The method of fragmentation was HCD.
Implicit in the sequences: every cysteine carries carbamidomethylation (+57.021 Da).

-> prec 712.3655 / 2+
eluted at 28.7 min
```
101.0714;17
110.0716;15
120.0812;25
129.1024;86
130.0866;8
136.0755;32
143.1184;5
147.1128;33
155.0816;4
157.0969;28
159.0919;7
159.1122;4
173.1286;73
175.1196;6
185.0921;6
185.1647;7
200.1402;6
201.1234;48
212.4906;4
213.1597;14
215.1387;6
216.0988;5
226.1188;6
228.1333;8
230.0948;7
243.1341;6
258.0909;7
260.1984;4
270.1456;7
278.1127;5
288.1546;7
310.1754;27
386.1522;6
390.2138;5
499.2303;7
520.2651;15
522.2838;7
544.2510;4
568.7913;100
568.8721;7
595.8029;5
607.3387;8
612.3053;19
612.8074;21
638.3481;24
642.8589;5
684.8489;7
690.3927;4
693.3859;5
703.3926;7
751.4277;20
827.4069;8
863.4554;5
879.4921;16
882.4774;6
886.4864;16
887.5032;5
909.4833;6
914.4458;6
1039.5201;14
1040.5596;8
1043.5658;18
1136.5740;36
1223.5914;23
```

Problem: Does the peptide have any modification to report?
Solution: Negative.

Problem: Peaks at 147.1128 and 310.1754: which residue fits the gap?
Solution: A residue mass of 163.0633, that of tyrosine (Y), matches the observed gap of 163.0626.

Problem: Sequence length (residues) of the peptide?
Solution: The peptide is 12 residues long.

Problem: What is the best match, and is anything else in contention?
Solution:
  SISPCQISQIYK (secure)

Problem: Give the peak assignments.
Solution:
  101.0714 Imm-Q
  129.1024 y1-H2O
  130.0866 y1-NH3
  136.0755 Imm-Y
  147.1128 y1
  157.0969 internal-SP-CO
  173.1286 a2
  185.0921 internal-SP
  201.1234 b2
  216.0988 internal-SQ
  230.0948 internal-PC-CO
  258.0909 internal-PC
  270.1456 b3-H2O
  288.1546 b3
  310.1754 y2
  499.2303 internal-PCQI
  520.2651 y8 2+
  568.7913 y9 2+
  612.3053 y10 2+
  612.8074 y10 2+ iso1
  638.3481 y5
  751.4277 y6
  879.4921 y7
  1039.5201 y8
  1136.5740 y9

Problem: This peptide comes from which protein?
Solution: Alpha-globin transcription factor CP2 (TFCP2, Q12800), residues 449 to 460.

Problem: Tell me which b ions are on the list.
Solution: b2 and b3.

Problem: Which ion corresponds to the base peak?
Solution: The annotation at m/z 568.7913 is y9 2+, which stands for the last 9 residues (PCQISQIYK), charge 2+.

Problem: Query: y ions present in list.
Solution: y1, y2, y5, y6, y7, y8, y9 and y10.